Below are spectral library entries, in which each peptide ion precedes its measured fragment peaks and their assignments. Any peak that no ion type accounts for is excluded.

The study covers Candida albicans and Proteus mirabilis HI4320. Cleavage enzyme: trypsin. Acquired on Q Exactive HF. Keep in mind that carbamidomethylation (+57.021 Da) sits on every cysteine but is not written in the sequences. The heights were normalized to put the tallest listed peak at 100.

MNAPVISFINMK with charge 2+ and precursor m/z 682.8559
120.081;28% [immonium F]
129.102;36% [y1-H2O]
130.086;13% [y1-NH3]
141.102;16% [AP-CO internal]
147.113;22% [y1]
169.097;16% [AP internal]
169.133;63% [PV-CO internal]
197.129;47% [PV internal]
201.124;11% [IS internal]
218.095;14% [a2]
228.134;12% [IN internal]
229.064;28% [b2-NH3]
235.108;14% [SF internal]
246.091;100% [b2]
268.165;11% [APV internal]
278.152;14% [y2]
300.101;9% [b3-NH3]
310.212;16% [PVI internal]
317.127;19% [b3]
330.182;12% [ISF-H2O internal]
348.191;11% [ISF internal]
375.166;9% [y3-NH3]
392.195;37% [y3]
505.280;24% [y4]
652.347;13% [y5]
739.381;38% [y6]
852.462;31% [y7]
951.524;11% [y8]
1048.578;13% [y9]
P(correct): 0.99

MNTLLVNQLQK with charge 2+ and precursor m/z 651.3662
129.102;62% [y1-H2O]
130.087;32% [y1-NH3]
147.113;33% [y1]
187.144;34% [TL-CO internal]
197.129;23% [TL-H2O internal]
198.087;30% [NT-H2O internal]
215.139;42% [TL internal]
216.098;24% [NT internal]
229.065;25% [b2-NH3]
242.150;17% [QL internal]
243.109;44% [NQ internal]
246.091;100% [b2]
257.160;21% [y2-H2O]
258.144;40% [y2-NH3]
275.173;28% [y2]
329.128;68% [b3-H2O]
342.177;30% [VNQ internal]
347.138;62% [b3]
356.194;26% [NQL internal]
388.254;36% [y3]
455.263;22% [LVNQ internal]
630.359;50% [y5]
729.430;47% [y6]
842.510;44% [y7]
955.590;19% [y8]
P(correct): 0.99